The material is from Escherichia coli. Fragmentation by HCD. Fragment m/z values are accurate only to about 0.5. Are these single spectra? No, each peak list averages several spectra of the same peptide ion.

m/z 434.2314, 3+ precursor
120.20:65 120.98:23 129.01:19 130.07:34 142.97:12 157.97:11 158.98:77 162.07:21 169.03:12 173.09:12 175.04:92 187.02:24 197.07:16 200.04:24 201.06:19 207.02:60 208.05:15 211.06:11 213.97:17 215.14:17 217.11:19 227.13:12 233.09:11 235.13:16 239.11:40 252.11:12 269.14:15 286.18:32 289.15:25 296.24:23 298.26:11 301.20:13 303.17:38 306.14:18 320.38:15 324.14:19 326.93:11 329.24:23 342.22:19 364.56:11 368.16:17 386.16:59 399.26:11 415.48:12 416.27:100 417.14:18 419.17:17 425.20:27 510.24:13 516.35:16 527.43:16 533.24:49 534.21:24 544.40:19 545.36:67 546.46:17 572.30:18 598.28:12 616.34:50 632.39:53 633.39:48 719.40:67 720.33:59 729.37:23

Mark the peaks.
y1 175.04
y2 303.17
y3 416.27
y4 545.36
y5 616.34
y6 729.37
b3 386.16
b4 572.30
y3-NH3 399.26
b3-H2O 368.16
immonium F 120.20
immonium W 158.98
y3 13C 417.14
y4 13C 546.46

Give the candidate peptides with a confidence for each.
1. FTHWLAEIQR | confident, 99%

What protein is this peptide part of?
ATP-dependent DNA helicase Rep (rep, P09980), residues 456 to 465.

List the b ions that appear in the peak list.
b3 and b4.

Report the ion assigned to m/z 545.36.
m/z 545.36 = y4; the last 4 residues (EIQR), charge 1+.

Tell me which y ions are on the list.
y1, y2, y3, y4, y5 and y6.